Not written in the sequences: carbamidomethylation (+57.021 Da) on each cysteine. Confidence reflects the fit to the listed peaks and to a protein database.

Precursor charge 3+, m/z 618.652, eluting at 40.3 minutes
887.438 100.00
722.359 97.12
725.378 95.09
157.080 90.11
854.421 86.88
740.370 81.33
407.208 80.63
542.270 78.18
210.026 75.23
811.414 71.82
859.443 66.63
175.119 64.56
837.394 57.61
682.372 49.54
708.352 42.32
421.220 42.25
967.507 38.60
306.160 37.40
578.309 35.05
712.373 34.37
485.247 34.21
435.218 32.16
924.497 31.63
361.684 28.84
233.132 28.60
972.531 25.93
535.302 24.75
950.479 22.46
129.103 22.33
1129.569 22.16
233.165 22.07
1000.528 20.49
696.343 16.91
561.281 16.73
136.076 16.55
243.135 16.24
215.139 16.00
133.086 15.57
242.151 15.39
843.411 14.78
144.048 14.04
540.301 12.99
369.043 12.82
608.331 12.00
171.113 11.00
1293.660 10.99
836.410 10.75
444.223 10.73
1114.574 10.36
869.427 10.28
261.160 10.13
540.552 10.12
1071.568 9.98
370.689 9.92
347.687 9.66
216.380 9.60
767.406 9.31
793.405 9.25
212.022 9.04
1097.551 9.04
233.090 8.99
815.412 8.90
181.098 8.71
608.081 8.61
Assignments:
887.44 → b9
722.36 → b8-H2O
725.38 → y5
854.42 → y6
740.37 → b8
407.21 → y3
542.27 → b6
859.44 → a9
175.12 → y1
837.39 → y6-NH3
708.35 → y5-NH3
967.51 → y7
306.16 → y2
578.31 → y4
712.37 → a8
485.25 → b5
435.22 → b9-H2O++
361.68 → b8-H2O++
972.53 → a10
950.48 → y7-NH3
1129.57 → b11
233.17 → int(FL-CO)
1000.53 → b10
561.28 → y4-NH3
243.14 → int(LE)
215.14 → int(LE-CO)
836.41 → y6-H2O
444.22 → b9++
1114.57 → y8
869.43 → b9-H2O
261.16 → int(FL)
370.69 → b8++
1097.55 → y8-NH3
Candidates:
  ARAGEGPTFLEFK[+43.0058]TMR: 0.90
PTMs: carbamylation on K13
Formula: C81H128N24O24S
Protein's organism: Candidatus Nitrospira
Residues the ladder does not order: A1-E5, P7-T8

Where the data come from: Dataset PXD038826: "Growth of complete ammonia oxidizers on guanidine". The biological source of the sample is Candidatus Nitrospira inopinata. Proteomics of the comammox bacterium Nitrospira inopinata grown on guanidine or ammonium as sole substrate. The design compares protein expression between the two substrate treatments, with replicate cultures. The protein sample was treated with trypsin for digestion. MS instrument: Q Exactive HF | fragmentation: HCD.